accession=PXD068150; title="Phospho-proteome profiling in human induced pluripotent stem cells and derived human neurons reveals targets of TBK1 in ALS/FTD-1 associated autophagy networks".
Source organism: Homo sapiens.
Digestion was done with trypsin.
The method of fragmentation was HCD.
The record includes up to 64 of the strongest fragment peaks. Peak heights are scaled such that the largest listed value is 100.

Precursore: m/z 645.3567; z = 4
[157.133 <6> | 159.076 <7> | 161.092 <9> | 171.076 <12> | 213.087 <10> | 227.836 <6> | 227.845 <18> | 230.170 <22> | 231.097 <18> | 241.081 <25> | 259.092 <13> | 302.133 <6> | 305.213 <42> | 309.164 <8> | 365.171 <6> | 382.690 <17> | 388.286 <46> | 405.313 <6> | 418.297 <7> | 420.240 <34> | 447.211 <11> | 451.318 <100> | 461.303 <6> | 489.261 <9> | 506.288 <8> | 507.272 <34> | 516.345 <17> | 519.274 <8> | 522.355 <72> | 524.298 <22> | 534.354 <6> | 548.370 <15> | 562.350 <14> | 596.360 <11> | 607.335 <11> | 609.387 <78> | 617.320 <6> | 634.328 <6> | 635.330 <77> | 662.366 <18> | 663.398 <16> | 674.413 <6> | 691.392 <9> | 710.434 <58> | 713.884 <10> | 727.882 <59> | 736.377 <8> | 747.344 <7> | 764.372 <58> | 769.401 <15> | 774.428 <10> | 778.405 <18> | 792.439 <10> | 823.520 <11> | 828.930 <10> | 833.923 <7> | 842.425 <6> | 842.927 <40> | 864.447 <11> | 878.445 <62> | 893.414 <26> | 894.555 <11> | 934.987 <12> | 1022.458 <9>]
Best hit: [TMTpro]-DSQEEEK[TMTpro]TEALTSAK[TMTpro]
Probability correct: 99%
Modifications: a TMTpro tag on the N-terminus, a TMTpro tag on K7 and a TMTpro tag on K15
Calculated mass: 2577.3955 Da
Mass error: +0.8 ppm
Bonds covered: 14 of 14
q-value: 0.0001
Order taken from the database: none
Matched peaks:
* 159.076 = internal SA
* 213.087 = internal TE-H2O
* 231.097 = internal TE
* 241.081 = internal EE-H2O
* 259.092 = internal EE
* 302.133 = internal TEA
* 305.213 = whole tag
* 420.240 = b_1
* 451.318 = y_1
* 489.261 = b_2-H2O
* 507.272 = b_2
* 516.345 = internal K[TMTpro]T-H2O
* 522.355 = y_2
* 534.354 = internal K[TMTpro]T
* 562.350 = internal EK[TMTpro]
* 607.335 = a_3
* 609.387 = y_3
* 617.320 = b_3-H2O
* 635.330 = b_3
* 663.398 = internal EK[TMTpro]T
* 691.392 = internal EEK[TMTpro]
* 710.434 = y_4
* 727.882 = b_7^2
* 736.377 = a_4
* 747.344 = b_4-NH3
* 764.372 = b_4
* 769.401 = b_8-H2O^2
* 778.405 = b_8^2
* 792.439 = internal EEK[TMTpro]T
* 823.520 = y_5
* 833.923 = b_9-H2O^2
* 842.927 = b_9^2
* 878.445 = b_10^2
* 893.414 = b_5
* 894.555 = y_6
* 934.987 = b_11^2
* 1022.458 = b_6